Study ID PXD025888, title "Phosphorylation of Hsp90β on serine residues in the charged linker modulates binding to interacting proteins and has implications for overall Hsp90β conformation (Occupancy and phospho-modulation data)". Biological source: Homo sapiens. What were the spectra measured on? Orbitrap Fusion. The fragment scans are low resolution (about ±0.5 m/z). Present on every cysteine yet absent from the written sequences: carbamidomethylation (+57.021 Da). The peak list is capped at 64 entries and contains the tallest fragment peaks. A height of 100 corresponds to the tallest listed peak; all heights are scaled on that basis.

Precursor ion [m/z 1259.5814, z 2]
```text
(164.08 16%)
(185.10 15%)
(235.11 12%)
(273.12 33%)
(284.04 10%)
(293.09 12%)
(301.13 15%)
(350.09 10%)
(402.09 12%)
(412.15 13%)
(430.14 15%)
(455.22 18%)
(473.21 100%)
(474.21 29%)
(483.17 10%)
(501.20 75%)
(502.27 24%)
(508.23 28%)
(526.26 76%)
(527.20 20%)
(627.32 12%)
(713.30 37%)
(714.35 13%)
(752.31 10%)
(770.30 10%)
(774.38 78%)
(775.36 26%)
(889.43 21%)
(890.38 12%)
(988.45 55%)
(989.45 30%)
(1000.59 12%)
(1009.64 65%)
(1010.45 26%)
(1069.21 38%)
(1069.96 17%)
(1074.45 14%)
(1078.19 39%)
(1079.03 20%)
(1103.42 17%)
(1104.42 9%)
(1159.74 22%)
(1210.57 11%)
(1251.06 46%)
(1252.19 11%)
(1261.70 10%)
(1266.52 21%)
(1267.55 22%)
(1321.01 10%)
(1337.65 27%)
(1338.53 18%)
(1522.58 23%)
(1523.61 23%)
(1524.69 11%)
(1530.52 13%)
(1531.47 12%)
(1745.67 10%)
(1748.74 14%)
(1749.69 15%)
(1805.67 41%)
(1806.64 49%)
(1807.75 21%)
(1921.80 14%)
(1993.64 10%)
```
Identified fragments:
185.10,y1+ +R[Label:13C(6)15N(4)]
526.26,y4+ +PPF
627.32,y5+ +T
774.38,y6+ +F
889.43,y7+ +D
988.45,y8+ +V
1103.42,y9+ +D
1266.52,y10+ +Y
1337.65,y11+ +A
1522.58,y13+ +GQ
1748.74,y15+ +PE
1805.67,y16+ +G
1009.64,y18++ +PD
1078.19,y19++ +H
1159.74,y20++ +Y
501.20,b4+
713.30,b6+ +PD
770.30,b7+ +G
1530.52,b14+
412.15,y3-NH3+
508.23,y4-H2O+
1000.59,y18-H2O++
483.17,b4-H2O+
752.31,b7-H2O+
473.21,a4+
502.27,b4+ isotope
527.20,y4+ isotope
714.35,b6+ isotope
775.36,y6+ isotope
890.38,y7+ isotope
989.45,y8+ isotope
1104.42,y9+ isotope
1338.53,y11+ isotope
1523.61,y13+ isotope
1531.47,b14+ isotope
1749.69,y15+ isotope
1806.64,y16+ isotope
Sequence: VTYHPDGPEGQAYDVDFTPPFR[Label:13C(6)15N(4)] (very strong)
Modifications: a heavy SILAC label on R22 | Molecular formula: C109[13C]6H158N24[15N]4O36 | Calculated monoisotopic mass: 2517.1476 Da | Explained intensity: 70% | Cleavages seen: 15 of 21 | Precursor neutral mass: 2517.148 Da | Order not fixed by the main ion series: V1-T2, P5-D6, P8-E9, G10-Q11, P19-F21